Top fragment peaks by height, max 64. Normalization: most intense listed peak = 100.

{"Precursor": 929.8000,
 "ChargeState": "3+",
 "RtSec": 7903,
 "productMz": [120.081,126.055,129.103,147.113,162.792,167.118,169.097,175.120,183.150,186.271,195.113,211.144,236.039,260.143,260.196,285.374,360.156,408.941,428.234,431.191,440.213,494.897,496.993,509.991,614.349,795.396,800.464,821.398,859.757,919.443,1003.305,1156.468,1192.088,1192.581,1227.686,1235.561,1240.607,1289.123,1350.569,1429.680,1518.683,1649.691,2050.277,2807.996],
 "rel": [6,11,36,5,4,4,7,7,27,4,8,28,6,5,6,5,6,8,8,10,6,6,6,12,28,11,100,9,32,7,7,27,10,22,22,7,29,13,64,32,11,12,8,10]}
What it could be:
1. PLPPPPTQTEEEEDPAMKPQSVLTR 90%
Modified residues: none; Calculated monoisotopic mass: 2786.3797 Da; Error: -0.5 ppm; Explained intensity: 47%; Backbone bonds with an ion: 6 of 24; Species: Homo sapiens; Observed mass: 2786.378 Da
Ions assigned:
ion	m/z
y7	800.464
y23^3	859.757
y22^2	1240.607
y11^2	614.349
b2	211.144
a2	183.150
y21^2 M+1	1192.581
y11	1227.686
y23^2	1289.123
y21^2	1192.088
int(PAMK)	428.234
y1	175.120

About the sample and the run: Sample organism: Homo sapiens. Sample details: strain: HEK293T; material: cells; method: Q Exactive, data-dependent MS/MS. Digestion was done with trypsin. Fragmentation method: HCD.